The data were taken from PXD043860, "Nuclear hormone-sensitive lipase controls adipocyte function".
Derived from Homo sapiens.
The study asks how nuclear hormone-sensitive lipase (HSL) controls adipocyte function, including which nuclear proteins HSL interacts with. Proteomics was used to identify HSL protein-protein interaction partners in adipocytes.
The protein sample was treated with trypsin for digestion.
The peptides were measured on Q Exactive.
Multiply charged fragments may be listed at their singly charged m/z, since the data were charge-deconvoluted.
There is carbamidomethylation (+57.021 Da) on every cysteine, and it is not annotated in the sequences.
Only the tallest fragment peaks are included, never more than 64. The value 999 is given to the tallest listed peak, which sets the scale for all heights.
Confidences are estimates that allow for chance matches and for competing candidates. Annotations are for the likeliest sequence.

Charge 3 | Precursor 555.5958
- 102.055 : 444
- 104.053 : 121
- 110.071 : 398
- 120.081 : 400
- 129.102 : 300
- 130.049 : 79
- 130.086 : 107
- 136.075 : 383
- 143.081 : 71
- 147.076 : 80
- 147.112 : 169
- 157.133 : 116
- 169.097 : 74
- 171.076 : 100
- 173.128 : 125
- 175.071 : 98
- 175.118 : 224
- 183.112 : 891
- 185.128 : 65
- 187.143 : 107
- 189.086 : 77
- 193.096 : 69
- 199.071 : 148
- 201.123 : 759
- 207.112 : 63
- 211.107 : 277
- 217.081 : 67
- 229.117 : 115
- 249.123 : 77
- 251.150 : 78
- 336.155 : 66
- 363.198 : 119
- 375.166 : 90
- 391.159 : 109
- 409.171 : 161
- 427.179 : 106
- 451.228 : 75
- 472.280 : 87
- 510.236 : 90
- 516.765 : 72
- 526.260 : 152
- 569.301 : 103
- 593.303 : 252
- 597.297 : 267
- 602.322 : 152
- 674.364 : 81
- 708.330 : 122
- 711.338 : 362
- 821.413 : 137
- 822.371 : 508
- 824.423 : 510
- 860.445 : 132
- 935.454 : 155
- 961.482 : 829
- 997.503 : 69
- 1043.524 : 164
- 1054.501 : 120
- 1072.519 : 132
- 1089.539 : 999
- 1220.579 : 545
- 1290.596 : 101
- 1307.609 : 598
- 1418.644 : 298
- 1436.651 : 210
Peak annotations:
y1: 175.118
y3: 363.198
y4: 526.260
y5: 597.297
y6: 711.338
y7: 824.423
y8: 961.482
y9++: 516.765
y10: 1089.539
y11: 1220.579
y12: 1307.609
y13: 1436.651
b2: 229.117
y10-NH3: 1072.519
y12-NH3: 1290.596
y13-H2O: 1418.644
b2-H2O: 211.107
b4-H2O: 427.179
a1: 102.055
a2: 201.123
internal-ST-H2O: 171.076
internal-ST: 189.086
internal-ES-H2O: 199.071
internal-ES: 217.081
internal-HL: 251.150
immonium M: 104.053
immonium H: 110.071
immonium Y: 136.075
What it could be:
1) EVESMGAHLNAYSTR	firm
Modifications: none | Formula: C69H109N21O25S | Precursor error: +1.9 ppm | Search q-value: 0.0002 | Protein match: Cytochrome b-c1 complex subunit 1, mitochondrial (UQCRC1, P31930) | Taxon: Homo sapiens | Precursor neutral mass: 1663.766 Da | Order not shown by the fragments: E1-V2, S13-T14